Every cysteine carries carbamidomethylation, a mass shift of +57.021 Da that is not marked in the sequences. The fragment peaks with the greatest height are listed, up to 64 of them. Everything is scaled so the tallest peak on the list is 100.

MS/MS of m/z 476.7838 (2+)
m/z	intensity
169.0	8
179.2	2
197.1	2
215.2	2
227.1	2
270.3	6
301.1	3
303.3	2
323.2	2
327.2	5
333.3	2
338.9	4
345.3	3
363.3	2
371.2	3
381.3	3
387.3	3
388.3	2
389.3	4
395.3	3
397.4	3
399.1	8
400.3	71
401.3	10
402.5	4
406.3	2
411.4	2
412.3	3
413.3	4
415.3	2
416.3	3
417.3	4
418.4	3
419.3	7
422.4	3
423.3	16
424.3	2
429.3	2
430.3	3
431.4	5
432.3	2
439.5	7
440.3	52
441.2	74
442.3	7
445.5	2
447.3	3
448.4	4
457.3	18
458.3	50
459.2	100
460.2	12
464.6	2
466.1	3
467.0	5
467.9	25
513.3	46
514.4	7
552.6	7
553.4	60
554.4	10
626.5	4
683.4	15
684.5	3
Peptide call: [+27.9949]-LQGLIPGAR (prob. 90%)
Modified residues: formylation on the N-terminus
Elemental formula: C42H73N13O12
Theoretical neutral mass: 951.5502 Da
Intensity explained: 46%
Bond coverage: 5 of 8
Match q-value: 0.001
Observed mass: 951.553 Da
Fragment matches: b2 270.3 | y3 303.3 | b3 327.2 | y4 400.3 | y4 isotope 401.3 | b4-H2O 422.4 | b4-NH3 423.3 | b4-NH3 isotope 424.3 | b4 440.3 | precursor-H2O²⁺ 467.9 | y5 513.3 | y5 isotope 514.4 | b5 553.4 | b5 isotope 554.4 | y6 626.5 | y7 683.4 | y7 isotope 684.5

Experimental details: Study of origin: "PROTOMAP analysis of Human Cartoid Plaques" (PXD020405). organism=Homo sapiens. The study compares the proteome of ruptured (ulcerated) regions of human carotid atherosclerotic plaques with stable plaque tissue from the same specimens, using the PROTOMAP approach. The sample: material: carotid atherosclerotic plaque tissue; clinical group: carotid atherosclerosis; method: SDS-PAGE in-gel tryptic digest, label-free LC-MS/MS; fraction: gel band 1. The peptides come from proteins digested with trypsin. MS/MS fragmentation: CID. Fragment tolerance: 0.5 m/z.